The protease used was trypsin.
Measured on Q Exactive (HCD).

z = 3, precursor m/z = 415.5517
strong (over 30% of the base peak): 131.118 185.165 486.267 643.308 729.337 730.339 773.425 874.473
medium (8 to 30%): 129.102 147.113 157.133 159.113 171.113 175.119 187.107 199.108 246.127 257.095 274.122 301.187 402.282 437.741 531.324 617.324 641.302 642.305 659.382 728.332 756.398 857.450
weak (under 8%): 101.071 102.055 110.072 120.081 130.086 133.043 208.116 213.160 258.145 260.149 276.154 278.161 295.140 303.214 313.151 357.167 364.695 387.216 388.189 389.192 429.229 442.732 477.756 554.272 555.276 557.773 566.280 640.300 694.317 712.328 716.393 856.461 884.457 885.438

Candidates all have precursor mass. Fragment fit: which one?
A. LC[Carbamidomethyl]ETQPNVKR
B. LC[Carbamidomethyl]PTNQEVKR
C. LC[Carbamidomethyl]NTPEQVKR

The peptide is LC[Carbamidomethyl]PTNQEVKR (B). b and y ion matches: 7 for A, 12 for B and 7 for C.

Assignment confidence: 99%
Ions assigned: [(101.071, "Imm-Q"), (102.055, "Imm-E"), (133.043, "Imm-C(cam)"), (175.119, "y1"), (246.127, "a2"), (274.122, "b2"), (295.140, "int PTN-H2O"), (303.214, "y2"), (313.151, "int PTN"), (387.216, "y6²⁺"), (402.282, "y3"), (429.229, "y7-NH3²⁺"), (437.741, "y7²⁺"), (477.756, "y8-NH3²⁺"), (486.267, "y8²⁺"), (531.324, "y4"), (557.773, "y9-NH3²⁺"), (566.280, "y9²⁺"), (659.382, "y5"), (756.398, "y6-NH3"), (773.425, "y6"), (856.461, "y7-H2O"), (857.450, "y7-NH3"), (874.473, "y7")]